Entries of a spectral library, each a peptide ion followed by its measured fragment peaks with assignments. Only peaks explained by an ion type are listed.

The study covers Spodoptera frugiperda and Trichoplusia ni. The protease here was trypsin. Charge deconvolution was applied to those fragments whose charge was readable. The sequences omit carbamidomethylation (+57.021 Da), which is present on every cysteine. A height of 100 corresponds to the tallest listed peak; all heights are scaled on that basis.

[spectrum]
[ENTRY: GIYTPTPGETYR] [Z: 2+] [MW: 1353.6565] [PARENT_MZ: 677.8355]
MZ,Rel. Int.,Ion
136.076,100,immonium Y
143.118,32,a2+
171.113,29,b2+
175.119,29,y1+
199.108,14,TP internal
237.123,17,YT-CO internal
265.118,25,YT internal
334.175,13,b3+
439.231,7,y3+
705.321,6,y6-NH3+
722.346,66,y6+
823.395,11,y7+
902.435,10,y8-H2O+
920.446,99,y8+
1021.496,16,y9+
1184.561,6,y10+
Estimated confidence: 0.99